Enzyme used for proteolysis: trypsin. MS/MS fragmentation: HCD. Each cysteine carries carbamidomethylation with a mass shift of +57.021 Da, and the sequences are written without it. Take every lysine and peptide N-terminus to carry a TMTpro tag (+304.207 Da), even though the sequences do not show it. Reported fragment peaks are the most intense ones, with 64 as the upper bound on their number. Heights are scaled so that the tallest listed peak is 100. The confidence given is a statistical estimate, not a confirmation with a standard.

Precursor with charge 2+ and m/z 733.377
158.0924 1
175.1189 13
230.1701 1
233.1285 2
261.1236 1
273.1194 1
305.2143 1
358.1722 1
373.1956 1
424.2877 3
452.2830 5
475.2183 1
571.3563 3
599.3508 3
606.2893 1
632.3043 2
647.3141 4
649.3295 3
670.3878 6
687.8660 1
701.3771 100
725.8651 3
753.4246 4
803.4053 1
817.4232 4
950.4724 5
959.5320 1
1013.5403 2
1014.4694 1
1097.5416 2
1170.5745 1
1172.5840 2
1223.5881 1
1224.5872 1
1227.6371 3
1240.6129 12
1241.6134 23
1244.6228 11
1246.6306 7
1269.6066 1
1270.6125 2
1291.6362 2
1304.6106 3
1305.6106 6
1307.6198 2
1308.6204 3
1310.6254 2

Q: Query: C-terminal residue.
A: Arginine (R)

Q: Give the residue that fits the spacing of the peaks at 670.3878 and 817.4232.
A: Gap: 147.0354 | Match: methionine (M) with oxidation | Residue mass: 147.0354

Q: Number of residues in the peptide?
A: 9 amino acid residues.

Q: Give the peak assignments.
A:
175.1189 y1 +R
649.3295 y5
1014.4694 y8 +FAM(ox)
452.2830 b1 +F
599.3508 b2 +F
670.3878 b3 +A
817.4232 b4 +M(ox)
1291.6362 b8
158.0924 y1-17
273.1194 y2-17
632.3043 y5-17
803.4053 y7-64
950.4724 y8-64
753.4246 b4-64
1013.5403 b6-64
1227.6371 b8-64
424.2877 a1
571.3563 a2
701.3771 precursor-64^2
305.2143 intact tag

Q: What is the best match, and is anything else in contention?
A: FFAM(ox)PYVDR (99%)

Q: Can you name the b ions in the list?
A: b1, b2, b3, b4 and b8.